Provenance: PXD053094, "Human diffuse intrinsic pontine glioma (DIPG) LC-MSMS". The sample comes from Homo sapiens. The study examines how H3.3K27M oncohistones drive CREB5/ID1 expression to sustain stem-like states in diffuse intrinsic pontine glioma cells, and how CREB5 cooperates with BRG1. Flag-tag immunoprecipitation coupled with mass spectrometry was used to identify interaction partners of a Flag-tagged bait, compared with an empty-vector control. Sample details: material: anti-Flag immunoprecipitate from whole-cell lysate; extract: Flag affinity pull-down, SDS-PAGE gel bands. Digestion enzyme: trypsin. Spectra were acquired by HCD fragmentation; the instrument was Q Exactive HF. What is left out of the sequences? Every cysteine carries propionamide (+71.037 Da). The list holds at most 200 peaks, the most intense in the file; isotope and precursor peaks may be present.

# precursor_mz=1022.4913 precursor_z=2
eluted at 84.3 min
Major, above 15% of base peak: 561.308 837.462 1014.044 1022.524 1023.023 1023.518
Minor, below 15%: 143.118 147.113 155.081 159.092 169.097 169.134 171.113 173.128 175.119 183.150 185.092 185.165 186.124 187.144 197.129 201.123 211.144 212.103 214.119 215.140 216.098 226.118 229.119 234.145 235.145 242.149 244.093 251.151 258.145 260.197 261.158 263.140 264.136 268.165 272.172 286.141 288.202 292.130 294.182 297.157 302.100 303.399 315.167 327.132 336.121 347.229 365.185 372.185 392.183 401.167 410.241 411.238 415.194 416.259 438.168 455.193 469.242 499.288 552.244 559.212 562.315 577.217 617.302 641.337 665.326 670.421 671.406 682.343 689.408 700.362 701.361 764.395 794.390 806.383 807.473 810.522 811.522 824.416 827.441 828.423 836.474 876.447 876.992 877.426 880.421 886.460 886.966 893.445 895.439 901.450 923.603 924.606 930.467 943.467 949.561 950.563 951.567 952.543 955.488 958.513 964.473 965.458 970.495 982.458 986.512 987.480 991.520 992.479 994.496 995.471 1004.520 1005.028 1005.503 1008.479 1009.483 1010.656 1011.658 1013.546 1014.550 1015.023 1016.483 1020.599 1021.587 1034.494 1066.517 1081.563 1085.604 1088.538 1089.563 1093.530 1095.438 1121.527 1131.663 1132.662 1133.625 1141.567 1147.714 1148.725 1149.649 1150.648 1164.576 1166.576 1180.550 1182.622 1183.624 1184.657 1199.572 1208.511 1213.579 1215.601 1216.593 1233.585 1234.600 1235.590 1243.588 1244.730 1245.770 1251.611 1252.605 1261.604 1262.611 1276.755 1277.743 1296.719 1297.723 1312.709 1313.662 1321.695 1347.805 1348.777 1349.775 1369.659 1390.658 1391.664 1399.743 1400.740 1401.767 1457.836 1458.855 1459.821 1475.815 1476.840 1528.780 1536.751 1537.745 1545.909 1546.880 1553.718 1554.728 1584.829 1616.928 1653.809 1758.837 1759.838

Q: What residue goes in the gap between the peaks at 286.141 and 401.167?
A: For a gap of 115.026, the match is aspartate (D), with residue mass 115.027.

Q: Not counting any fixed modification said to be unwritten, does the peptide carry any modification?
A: No.

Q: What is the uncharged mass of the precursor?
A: 2042.968 Da [(m/z − 1.00728) × 2].

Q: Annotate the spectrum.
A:
147.113: y1 +K
234.145: y2 +S
365.185: y3 +M
561.308: y5 +PV
689.408: y6 +K
836.474: y7 +F
949.561: y8 +I
1020.599: y9 +A
1149.649: y10 +E
1312.709: y11 +Y
1399.743: y12 +S
700.362: y12++
1528.780: y13 +E
1758.837: y15 +DD
286.141: b3 +DGI
401.167: b4 +D
1095.438: b10
1208.511: b11 +I
671.406: y6-H2O
258.145: a3
562.315: y5 13C
950.563: y8 13C
951.567: y8 13C2
1150.648: y10 13C
1400.740: y12 13C
1759.838: y15 13C

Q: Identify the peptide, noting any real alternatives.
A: DGIDDESYEAIFKPVMSK
ID confidence: 0.99
Other candidates: -

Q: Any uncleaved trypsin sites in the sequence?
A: No missed cleavages.